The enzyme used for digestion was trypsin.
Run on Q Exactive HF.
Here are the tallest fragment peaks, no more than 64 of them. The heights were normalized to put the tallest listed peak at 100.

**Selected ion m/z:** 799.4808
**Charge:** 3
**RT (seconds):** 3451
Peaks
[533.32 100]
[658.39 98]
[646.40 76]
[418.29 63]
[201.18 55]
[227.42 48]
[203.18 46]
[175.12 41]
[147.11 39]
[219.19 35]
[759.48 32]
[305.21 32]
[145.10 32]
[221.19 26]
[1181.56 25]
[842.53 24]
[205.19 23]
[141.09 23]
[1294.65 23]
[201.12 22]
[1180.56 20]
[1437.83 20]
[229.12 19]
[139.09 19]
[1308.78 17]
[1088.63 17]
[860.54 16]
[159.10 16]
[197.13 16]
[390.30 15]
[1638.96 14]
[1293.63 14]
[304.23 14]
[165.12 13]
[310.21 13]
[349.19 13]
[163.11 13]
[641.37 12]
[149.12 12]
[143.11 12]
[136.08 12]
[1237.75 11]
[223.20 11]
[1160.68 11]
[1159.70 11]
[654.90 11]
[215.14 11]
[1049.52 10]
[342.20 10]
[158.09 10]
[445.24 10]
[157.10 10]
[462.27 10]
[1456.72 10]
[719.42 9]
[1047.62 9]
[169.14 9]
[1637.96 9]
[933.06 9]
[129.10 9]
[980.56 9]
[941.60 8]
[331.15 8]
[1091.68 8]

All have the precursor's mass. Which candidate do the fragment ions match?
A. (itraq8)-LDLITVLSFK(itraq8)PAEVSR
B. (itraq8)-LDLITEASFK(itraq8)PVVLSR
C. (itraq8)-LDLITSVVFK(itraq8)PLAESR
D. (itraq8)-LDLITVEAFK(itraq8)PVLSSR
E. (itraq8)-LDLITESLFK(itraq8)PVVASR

(itraq8)-LDLITVEAFK(itraq8)PVLSSR, listed as D.

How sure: confident, 99%
Ions assigned:
- 158.09: y1-NH3
- 175.12: y1
- 197.13: internal-PV
- 201.12: internal-TV
- 215.14: internal-IT
- 229.12: internal-DL
- 310.21: internal-PVL
- 342.20: internal-DLI
- 349.19: y3
- 390.30: a1
- 418.29: b1
- 445.24: y4-NH3
- 462.27: y4
- 533.32: b2
- 641.37: y6-NH3
- 646.40: b3
- 654.90: y9^2
- 658.39: y6
- 719.42: y10^2
- 759.48: b4
- 842.53: b5-H2O
- 860.54: b5
- 941.60: b6-H2O
- 1088.63: b7
- 1159.70: b8
- 1237.75: y8
- 1308.78: y9
- 1437.83: y10
- 1637.96: y12
- 1638.96: y12 M+1